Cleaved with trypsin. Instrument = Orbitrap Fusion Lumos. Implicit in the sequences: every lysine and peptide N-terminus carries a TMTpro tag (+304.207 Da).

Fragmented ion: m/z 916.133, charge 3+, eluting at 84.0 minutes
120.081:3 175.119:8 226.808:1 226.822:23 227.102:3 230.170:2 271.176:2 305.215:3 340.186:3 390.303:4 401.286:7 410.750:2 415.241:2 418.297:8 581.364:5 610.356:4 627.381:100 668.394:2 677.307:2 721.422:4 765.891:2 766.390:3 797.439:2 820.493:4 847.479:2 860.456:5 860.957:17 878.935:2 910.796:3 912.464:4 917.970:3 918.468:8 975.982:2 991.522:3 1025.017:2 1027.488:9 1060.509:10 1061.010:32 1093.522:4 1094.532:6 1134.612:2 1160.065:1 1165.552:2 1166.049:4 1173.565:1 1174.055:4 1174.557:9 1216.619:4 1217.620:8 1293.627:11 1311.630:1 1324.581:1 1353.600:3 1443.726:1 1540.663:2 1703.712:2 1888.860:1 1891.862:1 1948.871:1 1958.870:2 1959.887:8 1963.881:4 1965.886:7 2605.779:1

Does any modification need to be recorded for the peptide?
Modifications to report: none.

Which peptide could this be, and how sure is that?
LYSEDDFLSRPEFTDPEILR (0.99)

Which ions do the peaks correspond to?
120.081 (imm. F), 175.119 (y1+), 227.102 (internal PE), 271.176 (y2-NH3+), 305.215 (cleaved tag), 340.186 (internal PEI), 390.303 (a1+), 401.286 (y3+), 418.297 (b1+), 581.364 (b2+), 610.356 (y5-NH3+), 627.381 (y5+), 668.394 (b3+), 765.891 (b10++), 766.390 (b10++ M+1), 797.439 (b4+), 860.456 (y14++), 878.935 (b12++), 912.464 (b5+), 917.970 (y15++), 1027.488 (b6+), 1060.509 (b15++), 1173.565 (b17++), 1174.557 (b7+), 1216.619 (y10+)

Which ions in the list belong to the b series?
b1, b2, b3, b4, b5, b6, b7, b10, b12, b15 and b17.